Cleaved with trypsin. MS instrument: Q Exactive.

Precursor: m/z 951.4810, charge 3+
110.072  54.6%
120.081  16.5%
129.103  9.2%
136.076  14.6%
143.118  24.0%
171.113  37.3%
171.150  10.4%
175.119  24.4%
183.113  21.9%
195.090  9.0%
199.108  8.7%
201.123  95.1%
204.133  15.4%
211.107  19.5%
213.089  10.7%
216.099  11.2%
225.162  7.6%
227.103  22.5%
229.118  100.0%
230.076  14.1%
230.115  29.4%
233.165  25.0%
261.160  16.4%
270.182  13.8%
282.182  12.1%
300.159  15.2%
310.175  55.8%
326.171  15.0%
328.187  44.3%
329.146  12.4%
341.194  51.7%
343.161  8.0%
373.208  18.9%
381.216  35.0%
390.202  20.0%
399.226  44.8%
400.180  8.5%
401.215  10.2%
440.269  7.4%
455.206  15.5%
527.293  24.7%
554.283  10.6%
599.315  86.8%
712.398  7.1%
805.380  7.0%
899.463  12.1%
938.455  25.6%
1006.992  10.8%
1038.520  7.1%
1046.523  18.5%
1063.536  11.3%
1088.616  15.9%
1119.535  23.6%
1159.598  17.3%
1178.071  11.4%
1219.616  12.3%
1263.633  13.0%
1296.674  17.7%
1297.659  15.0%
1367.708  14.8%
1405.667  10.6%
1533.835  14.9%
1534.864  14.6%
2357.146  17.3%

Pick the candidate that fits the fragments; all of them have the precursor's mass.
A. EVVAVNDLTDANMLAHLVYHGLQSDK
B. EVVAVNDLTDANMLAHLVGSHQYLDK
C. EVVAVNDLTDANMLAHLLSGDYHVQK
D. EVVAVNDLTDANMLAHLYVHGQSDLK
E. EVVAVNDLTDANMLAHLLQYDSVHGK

It is E, EVVAVNDLTDANMLAHLLQYDSVHGK. b and y ions matched: 10 for A, 10 for B, 10 for C, 10 for D and 15 for E.

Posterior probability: 0.99
Identified fragments: immonium H (110.072), y1-H2O (129.103), immonium Y (136.076), int(VA-CO) (143.118), int(VA) (171.113), a2 (201.123), y2 (204.133), b2-H2O (211.107), b2 (229.118), int(ND) (230.076), int(VVA) (270.182), b3-H2O (310.175), b3 (328.187), int(VND) (329.146), y3 (341.194), int(NDL) (343.161), b4-H2O (381.216), b4 (399.226), int(AVND) (400.180), y4 (440.269), y5 (527.293), y7 (805.380), y18^2+ (1006.992), b10-H2O (1038.520), y9 (1046.523), y19^2+ (1063.536), y10 (1159.598), y21^2+ (1178.071), y11 (1296.674), y12 (1367.708)